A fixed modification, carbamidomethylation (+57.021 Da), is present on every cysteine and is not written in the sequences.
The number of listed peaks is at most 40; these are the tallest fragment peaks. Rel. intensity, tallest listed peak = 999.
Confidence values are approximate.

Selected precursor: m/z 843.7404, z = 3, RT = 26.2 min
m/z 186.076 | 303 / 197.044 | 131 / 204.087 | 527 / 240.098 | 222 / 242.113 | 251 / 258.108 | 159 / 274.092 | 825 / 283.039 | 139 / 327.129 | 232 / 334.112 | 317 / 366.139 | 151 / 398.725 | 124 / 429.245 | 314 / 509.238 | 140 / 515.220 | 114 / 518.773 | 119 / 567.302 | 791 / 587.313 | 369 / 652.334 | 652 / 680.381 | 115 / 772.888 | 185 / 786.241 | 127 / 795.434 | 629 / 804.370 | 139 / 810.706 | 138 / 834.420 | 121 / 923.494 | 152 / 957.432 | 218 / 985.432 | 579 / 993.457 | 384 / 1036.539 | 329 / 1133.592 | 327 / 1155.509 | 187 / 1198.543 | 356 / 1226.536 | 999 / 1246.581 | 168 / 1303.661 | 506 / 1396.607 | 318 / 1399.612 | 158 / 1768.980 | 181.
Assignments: 429.245 [y5] | 795.434 [y9] | 923.494 [y11] | 1036.539 [y12] | 518.773 [y12²⁺] | 1133.592 [y13] | 567.302 [y13²⁺] | 1303.661 [y15] | 652.334 [y15²⁺] | 772.888 [y18²⁺] | 515.220 [b5] | 985.432 [b11] | 1155.509 [b13] | 1226.536 [b14] | 1396.607 [b16] | 957.432 [a11] | 1198.543 [a14] | 242.113 [int GPS]
Best match: GDRGETGPSGAP[+15.9949]GAP[+15.9949]GPP[+15.9949]GAP[+15.9949]GPVGPAGK 0.35
Precursor neutral mass: 2528.199 Da

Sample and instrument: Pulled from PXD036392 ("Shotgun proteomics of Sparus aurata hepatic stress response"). Organism(s): Sparus aurata. Sample conditions: material: liver; trial: overcrowding; time: 54 days. The digesting enzyme was trypsin. Data were collected on Q Exactive.